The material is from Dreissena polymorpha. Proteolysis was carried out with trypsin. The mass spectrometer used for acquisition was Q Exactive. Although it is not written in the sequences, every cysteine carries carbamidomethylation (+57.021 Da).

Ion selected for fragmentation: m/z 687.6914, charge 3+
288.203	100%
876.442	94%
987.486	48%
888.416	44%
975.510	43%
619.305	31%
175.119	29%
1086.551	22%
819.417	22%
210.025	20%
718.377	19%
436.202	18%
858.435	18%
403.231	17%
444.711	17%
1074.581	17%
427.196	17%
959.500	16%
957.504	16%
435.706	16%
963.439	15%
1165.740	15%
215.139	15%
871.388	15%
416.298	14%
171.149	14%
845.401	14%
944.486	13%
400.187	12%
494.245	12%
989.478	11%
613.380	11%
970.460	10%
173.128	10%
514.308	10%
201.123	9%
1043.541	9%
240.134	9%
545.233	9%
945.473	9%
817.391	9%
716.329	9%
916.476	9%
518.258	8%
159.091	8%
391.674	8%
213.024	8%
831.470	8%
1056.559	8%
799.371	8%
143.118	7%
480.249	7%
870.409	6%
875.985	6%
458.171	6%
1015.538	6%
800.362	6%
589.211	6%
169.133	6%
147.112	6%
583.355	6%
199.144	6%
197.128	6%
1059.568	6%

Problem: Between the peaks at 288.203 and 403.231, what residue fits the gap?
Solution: Gap: 115.028 | Match: aspartate (D) | Residue mass: 115.027

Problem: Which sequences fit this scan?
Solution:
1) SGREDK(carb)TAVVVGTVTDDLR (confidence 90%)

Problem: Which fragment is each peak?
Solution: 175.119 [y1], 288.203 [y2], 403.231 [y3], 518.258 [y4], 619.305 [y5], 718.377 [y6], 819.417 [y7], 876.442 [y8], 975.510 [y9], 1074.581 [y10], 545.233 [b5], 716.329 [b6], 817.391 [b7], 888.416 [b8], 444.711 [b8^2], 987.486 [b9], 494.245 [b9^2], 1086.551 [b10], 858.435 [y8-H2O], 957.504 [y9-H2O], 1056.559 [y10-H2O], 799.371 [b7-H2O], 800.362 [b7-NH3], 400.187 [b7-H2O^2], 870.409 [b8-H2O], 871.388 [b8-NH3], 435.706 [b8-H2O^2], 436.202 [b8-NH3^2], 970.460 [b9-NH3], 171.149 [VV-CO internal], 173.128 [TV-CO internal], 199.144 [VV internal], 201.123 [TV internal]